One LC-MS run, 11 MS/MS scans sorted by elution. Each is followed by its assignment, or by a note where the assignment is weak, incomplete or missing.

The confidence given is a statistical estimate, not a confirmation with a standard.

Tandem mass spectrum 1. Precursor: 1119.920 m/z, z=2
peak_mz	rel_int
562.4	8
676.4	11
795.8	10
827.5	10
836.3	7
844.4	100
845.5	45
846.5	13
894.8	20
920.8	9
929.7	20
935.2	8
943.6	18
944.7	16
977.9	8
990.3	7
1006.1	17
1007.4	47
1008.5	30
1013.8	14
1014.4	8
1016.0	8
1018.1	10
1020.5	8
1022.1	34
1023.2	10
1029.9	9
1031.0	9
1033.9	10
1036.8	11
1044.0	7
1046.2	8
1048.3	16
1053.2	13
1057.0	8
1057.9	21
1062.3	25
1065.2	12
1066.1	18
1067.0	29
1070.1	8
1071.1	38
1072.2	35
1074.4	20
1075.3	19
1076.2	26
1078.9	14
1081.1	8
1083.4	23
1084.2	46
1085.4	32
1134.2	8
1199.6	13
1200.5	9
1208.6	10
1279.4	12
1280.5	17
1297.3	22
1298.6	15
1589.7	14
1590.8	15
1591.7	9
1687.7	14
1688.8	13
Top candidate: DAS(+79.97)PTPS(+79.97)TDAEYPANGSGADR - 60% / DAS(+79.97)PTPST(+79.97)DAEYPANGSGADR - 30%
Peak labels (top candidate): y6 at 562.4; y7 at 676.4; y9 at 844.4; y10 at 1007.4; y16 at 1687.7; y18^2+ at 943.6; y10-NH3 at 990.3; y16-H3PO4 at 1589.7; b12-H3PO4 at 1297.3; y17^2+ or y18-H3PO4^2+ at 894.8; p-H3PO4^2+ at 1071.1; y9 isotope at 845.5; y10 isotope at 1008.5; y16 isotope at 1688.8

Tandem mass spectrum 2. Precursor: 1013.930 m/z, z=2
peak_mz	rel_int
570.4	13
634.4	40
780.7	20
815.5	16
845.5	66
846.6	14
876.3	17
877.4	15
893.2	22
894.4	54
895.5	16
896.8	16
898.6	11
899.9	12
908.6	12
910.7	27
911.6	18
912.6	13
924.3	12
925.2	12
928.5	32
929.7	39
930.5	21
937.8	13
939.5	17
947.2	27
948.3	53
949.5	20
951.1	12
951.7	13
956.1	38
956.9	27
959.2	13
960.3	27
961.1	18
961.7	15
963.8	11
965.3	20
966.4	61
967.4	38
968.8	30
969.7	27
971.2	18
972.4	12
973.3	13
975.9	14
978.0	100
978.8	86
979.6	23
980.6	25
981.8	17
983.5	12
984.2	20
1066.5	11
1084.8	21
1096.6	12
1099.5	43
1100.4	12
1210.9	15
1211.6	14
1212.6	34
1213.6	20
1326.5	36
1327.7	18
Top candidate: NGNTNSLNLSS(+79.97)PNPM(+15.99)ENK - 65% / NGNTNSLNLS(+79.97)SPNPM(+15.99)ENK - 20%
Peak labels (top candidate): y5 at 634.4; y7 at 845.5; y9 at 1099.5; y10 at 1212.6; y11 at 1326.5; b8 at 815.5; b9 at 928.5; y7 isotope at 846.6; y9 isotope at 1100.4; y10 isotope at 1213.6

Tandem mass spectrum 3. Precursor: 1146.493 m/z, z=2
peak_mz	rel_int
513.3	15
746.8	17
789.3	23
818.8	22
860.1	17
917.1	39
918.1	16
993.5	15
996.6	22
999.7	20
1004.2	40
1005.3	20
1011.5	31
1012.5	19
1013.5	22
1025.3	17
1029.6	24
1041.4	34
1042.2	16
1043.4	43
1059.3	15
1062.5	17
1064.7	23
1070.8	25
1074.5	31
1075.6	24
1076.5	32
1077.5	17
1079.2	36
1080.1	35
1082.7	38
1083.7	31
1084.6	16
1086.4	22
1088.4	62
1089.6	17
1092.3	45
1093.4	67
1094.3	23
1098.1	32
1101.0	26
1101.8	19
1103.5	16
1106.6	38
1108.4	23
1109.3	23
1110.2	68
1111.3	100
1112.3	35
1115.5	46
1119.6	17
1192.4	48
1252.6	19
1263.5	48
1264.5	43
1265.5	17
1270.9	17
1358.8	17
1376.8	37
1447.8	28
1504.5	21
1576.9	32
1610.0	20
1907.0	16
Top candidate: SVSTSSPAGAAIASTSGAS(+79.97)NNSSSN - 75% / SVSTSSPAGAAIASTSGASNNS(+79.97)SSN - 10%
Peak labels (top candidate): y7 at 789.3; y8 at 860.1; y9 at 917.1; y10 at 1004.2; y12 at 1192.4; y13 at 1263.5; y14 at 1376.8; y15 at 1447.8; b12 at 1029.6; b12-H2O at 1011.5; y9 isotope at 918.1; y10 isotope at 1005.3; b12-H2O isotope at 1012.5; y13 isotope at 1264.5

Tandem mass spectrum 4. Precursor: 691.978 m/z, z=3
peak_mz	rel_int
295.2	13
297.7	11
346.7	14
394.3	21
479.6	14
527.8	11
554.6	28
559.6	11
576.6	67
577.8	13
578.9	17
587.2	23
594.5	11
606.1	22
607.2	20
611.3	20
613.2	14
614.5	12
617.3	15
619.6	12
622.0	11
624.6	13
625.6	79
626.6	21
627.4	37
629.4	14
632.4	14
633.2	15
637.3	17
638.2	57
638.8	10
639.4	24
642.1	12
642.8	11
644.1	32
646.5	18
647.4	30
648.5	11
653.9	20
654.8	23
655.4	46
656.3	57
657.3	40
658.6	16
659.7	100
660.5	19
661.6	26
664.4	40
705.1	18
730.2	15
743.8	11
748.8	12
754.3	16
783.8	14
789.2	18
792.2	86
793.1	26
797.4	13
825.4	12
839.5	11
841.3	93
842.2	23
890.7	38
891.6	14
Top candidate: M(+15.99)FVSSSGLPPS(+79.97)PVPS(+79.97)PRR - 99%
Explained intensity: 29%
Backbone bonds with an ion: 5 of 17
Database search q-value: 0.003
Peak labels: y9^2+ at 576.6; y10^2+ at 625.6; y15^2+ at 841.3; y16^2+ at 890.7; b2 at 295.2; b6 at 655.4; b8 at 825.4; y14^2+ or a8 at 797.4; p-H3PO4^3+ at 659.7

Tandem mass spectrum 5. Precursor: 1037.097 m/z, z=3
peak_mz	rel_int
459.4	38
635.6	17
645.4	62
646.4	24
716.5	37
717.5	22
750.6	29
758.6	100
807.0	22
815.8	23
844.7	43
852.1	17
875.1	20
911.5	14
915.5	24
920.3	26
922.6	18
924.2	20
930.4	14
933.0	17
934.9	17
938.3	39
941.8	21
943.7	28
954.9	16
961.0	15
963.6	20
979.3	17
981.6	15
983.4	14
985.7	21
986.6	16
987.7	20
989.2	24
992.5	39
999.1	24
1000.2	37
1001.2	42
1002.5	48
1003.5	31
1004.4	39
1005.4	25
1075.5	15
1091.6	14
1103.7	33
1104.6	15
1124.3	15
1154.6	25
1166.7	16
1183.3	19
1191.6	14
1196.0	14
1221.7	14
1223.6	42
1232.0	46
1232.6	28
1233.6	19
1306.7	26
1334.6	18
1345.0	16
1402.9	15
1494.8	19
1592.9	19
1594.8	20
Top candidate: IAPC(+57.02)PSQDS(+79.97)LY(+79.97)SDPLDSTSAQAGEGVQR - 20% / IAPC(+57.02)PS(+79.97)QDSLY(+79.97)SDPLDSTSAQAGEGVQR - 20% / IAPC(+57.02)PS(+79.97)QDS(+79.97)LYSDPLDSTSAQAGEGVQR - 15% / IAPC(+57.02)PSQDS(+79.97)LYS(+79.97)DPLDSTSAQAGEGVQR - 15%
Peak labels (top candidate): y4 at 459.4; y6 at 645.4; y7 at 716.5; y8 at 844.7; y9 at 915.5; y10 at 1002.5; y11 at 1103.7; y15^2+ at 758.6; y24^2+ at 1334.6; b13 at 1594.8; y16-H2O^2+ at 807.0; b16-H3PO4^2+ at 911.5; y6 isotope at 646.4; y7 isotope at 717.5; y10 isotope at 1003.5; y11 isotope at 1104.6

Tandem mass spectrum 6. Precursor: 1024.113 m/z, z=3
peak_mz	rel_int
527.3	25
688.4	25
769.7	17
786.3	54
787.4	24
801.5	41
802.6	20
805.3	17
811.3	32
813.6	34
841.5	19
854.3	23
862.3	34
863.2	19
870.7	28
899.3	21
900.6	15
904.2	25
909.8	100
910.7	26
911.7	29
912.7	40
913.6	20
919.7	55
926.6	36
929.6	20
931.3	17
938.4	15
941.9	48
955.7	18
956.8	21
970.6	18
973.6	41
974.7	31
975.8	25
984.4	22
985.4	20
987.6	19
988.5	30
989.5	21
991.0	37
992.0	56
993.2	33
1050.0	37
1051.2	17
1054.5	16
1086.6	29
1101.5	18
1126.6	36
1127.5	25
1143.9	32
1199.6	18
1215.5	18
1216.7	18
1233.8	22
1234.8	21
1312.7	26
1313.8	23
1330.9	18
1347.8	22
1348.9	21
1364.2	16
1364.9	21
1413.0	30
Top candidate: FVPAENDSILM(+15.99)NPAQDGEVQLS(+79.97)QNDDK - 90%
Explained intensity: 34%
Backbone bonds with an ion: 8 of 26
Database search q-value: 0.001
Peak labels: y6 at 786.3; y9 at 1126.6; y11 at 1312.7; y15^2+ at 862.3; y16^2+ at 919.7; y24^2+ at 1364.2; y25^2+ at 1413.0; b9 at 973.6; b11 at 1233.8; y6-H3PO4 at 688.4; y7-H3PO4 at 801.5; y16-H3PO4^2+ at 870.7; b10 or b20^2+ at 1086.6; b24^2+ or b12 at 1347.8; y6 isotope at 787.4; y7-H3PO4 isotope at 802.6; b9 isotope at 974.7; y9 isotope at 1127.5; b11 isotope at 1234.8; y11 isotope at 1313.8

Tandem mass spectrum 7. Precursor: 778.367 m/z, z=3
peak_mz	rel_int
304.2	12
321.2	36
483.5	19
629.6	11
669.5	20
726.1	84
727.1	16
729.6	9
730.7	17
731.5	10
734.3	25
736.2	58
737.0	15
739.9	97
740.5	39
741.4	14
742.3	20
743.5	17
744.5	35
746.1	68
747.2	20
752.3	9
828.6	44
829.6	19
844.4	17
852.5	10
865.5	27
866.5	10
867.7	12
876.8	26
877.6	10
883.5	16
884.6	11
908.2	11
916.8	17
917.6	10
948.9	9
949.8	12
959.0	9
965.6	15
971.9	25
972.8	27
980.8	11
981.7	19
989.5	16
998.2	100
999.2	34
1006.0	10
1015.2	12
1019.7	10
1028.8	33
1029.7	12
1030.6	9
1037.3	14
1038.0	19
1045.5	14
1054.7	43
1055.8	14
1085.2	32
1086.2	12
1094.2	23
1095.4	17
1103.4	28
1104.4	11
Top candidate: KPLY(+79.97)WDLY(+79.97)EHAQQQLLK - 99%
Explained intensity: 36%
Backbone bonds with an ion: 8 of 16
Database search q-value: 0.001
Peak labels: y7 at 828.6; y8 at 965.6; y8^2+ at 483.5; y10^2+ at 669.5; y11^2+ at 726.1; y14^2+ at 998.2; y15^2+ at 1054.7; y16^2+ at 1103.4; b6 at 883.5; b13^2+ at 916.8; b3-H2O at 321.2; b10-H2O^2+ at 744.5; b16-H2O^2+ at 1085.2; b16^2+ or y16-H2O^2+ at 1094.2; y7 isotope at 829.6; b6 isotope at 884.6

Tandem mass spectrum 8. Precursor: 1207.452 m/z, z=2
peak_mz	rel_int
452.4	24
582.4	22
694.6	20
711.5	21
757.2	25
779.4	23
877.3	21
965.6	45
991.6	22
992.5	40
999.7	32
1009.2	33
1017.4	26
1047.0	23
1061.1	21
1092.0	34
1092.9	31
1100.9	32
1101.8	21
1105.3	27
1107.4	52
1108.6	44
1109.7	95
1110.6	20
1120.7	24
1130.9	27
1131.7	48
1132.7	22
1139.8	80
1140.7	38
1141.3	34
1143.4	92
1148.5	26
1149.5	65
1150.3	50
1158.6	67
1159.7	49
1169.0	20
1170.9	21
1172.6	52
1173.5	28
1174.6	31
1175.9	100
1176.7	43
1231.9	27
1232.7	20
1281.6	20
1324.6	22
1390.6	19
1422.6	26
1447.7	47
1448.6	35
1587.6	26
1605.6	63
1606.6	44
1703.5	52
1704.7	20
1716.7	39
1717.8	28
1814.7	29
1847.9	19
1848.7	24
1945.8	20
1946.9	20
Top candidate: NGILAIEGTGS(+79.97)DVDDDM(+15.99)S(+79.97)GDEK - 80% / NGILAIEGT(+79.97)GSDVDDDM(+15.99)S(+79.97)GDEK - 20%
Peak labels (top candidate): y7 at 877.3; y8 at 992.5; y9 at 1107.4; y15 at 1703.5; y17 at 1945.8; y18^2+ at 1009.2; b6 at 582.4; b7 at 711.5; b14 at 1422.6; y7-H3PO4 at 779.4; y12-H3PO4 at 1390.6; y13-H3PO4 at 1447.7; y15-H3PO4 at 1605.6; y16-H2O at 1814.7; y17-H3PO4 at 1847.9; b5-NH3 at 452.4; b7-NH3 at 694.6; b14-H3PO4 at 1324.6; p-H3PO4^2+ at 1158.6; y9 isotope at 1108.6; y13-H3PO4 isotope at 1448.6; y15-H3PO4 isotope at 1606.6; y17-H3PO4 isotope at 1848.7; y17 isotope at 1946.9

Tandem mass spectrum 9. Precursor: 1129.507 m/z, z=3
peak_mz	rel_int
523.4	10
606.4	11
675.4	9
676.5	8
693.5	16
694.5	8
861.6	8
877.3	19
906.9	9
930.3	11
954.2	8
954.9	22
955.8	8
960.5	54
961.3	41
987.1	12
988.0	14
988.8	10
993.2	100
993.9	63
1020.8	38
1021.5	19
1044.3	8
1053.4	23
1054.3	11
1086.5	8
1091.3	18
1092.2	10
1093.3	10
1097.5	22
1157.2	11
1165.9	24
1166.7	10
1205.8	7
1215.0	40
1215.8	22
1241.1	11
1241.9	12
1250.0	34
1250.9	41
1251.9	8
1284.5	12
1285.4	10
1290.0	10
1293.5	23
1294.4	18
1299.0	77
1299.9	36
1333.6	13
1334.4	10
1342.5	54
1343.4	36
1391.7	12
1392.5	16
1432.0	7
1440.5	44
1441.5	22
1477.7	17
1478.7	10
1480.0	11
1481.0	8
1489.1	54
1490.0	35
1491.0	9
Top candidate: TQT(+79.97)PPVSPAPQPTEERLPSSPVY(+79.97)EDAASFK - 35% / TQT(+79.97)PPVSPAPQPTEERLPSS(+79.97)PVYEDAASFK - 10% / TQT(+79.97)PPVSPAPQPTEERLPSSPVYEDAAS(+79.97)FK - 10% / T(+79.97)QTPPVSPAPQPTEERLPSSPVY(+79.97)EDAASFK - 5%
Peak labels (top candidate): y5 at 523.4; y11 at 1293.5; y13 at 1477.7; y20^2+ at 1165.9; y21^2+ at 1215.0; y22^2+ at 1250.0; y23^2+ at 1299.0; y24^2+ at 1342.5; y25^2+ at 1391.7; y26^2+ at 1440.5; y26^3+ at 960.5; y27^2+ at 1489.1; y27^3+ at 993.2; y21-H2O^2+ at 1205.8; b6-H3PO4 at 606.4; b7-H3PO4 at 693.5; b9-H3PO4 at 861.6; b11-H3PO4 at 1086.5; y18^2+ or y28^3+ at 1053.4; b7-H3PO4 isotope at 694.5; y11 isotope at 1294.4; y13 isotope at 1478.7

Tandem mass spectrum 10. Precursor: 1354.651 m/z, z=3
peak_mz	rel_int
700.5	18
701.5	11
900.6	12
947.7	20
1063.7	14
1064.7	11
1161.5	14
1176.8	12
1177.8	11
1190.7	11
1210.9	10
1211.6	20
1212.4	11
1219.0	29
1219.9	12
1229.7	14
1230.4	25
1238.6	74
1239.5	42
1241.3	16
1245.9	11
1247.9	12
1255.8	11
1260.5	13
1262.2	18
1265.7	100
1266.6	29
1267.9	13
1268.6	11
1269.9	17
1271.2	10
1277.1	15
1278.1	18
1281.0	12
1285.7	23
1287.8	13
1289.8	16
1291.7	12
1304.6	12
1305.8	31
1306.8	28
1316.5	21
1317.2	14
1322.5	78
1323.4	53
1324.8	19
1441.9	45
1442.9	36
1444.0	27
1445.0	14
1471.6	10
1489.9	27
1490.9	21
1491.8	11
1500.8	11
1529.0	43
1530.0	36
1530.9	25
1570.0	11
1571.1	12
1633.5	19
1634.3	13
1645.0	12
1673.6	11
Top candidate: ADSHEGEVAEGKLPSPPGPQELLDS(+79.97)PPALYAEPLDSLR - 60% / ADSHEGEVAEGKLPS(+79.97)PPGPQELLDSPPALYAEPLDSLR - 25% / ADS(+79.97)HEGEVAEGKLPSPPGPQELLDSPPALYAEPLDSLR - 5%
Peak labels (top candidate): y6 at 700.5; y8 at 900.6; y9 at 1063.7; y10 at 1176.8; y11 at 1247.9; y13 at 1441.9; y23^2+ at 1278.1; b13-H2O at 1305.8; b25-H3PO4^2+ at 1262.2; y22^2+ or y11-H2O at 1229.7; p-H3PO4^3+ at 1322.5; y6 isotope at 701.5; y9 isotope at 1064.7; y10 isotope at 1177.8; b13-H2O isotope at 1306.8; y13 isotope at 1442.9

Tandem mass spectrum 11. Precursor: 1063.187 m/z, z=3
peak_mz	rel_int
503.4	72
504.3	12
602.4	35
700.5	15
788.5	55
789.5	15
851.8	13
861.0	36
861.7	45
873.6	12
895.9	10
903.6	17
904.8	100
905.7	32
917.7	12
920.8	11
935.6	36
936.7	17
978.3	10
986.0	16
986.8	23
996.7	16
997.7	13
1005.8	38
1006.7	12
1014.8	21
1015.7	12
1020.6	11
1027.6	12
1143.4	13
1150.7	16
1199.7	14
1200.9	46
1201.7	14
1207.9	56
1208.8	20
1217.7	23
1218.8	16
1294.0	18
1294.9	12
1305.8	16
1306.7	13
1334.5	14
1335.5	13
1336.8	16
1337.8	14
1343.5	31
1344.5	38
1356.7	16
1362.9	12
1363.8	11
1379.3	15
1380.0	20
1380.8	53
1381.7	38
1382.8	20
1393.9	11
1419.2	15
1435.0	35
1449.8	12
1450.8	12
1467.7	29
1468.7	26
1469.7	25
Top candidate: LSALEM(+15.99)LENSLYSPTWEGSQFWVTVQR - 90%
Explained intensity: 52%
Backbone bonds with an ion: 10 of 26
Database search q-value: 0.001
Peak labels: y4 at 503.4; y5 at 602.4; y6 at 788.5; y7 at 935.6; y9 at 1150.7; y11 at 1336.8; y14^2+ at 861.0; y15^2+ at 904.8; y16^2+ at 986.0; y19^2+ at 1143.4; b8 at 903.6; b11 at 1217.7; b12 at 1380.8; b21^2+ at 1200.9; b22^2+ at 1294.0; b23^2+ at 1343.5; b11-H2O at 1199.7; y20^2+ or y10 at 1207.9; b13-H2O or y24-H2O^2+ at 1449.8; y4 isotope at 504.3; y6 isotope at 789.5; y7 isotope at 936.7; b11 isotope at 1218.8; b12 isotope at 1381.7

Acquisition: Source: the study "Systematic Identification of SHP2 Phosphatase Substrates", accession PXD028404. Source species: Homo sapiens. Conditions of this sample: strain: HEK293 SHP2 knockout; material: cells; genotype: SHP2 C459S/D425A substrate-trapping mutant; treatment: EGF. The proteins were cleaved with trypsin. Fragmentation by CID; spectra measured on LTQ Orbitrap Velos. Expect fragment mass errors of up to 0.5 m/z.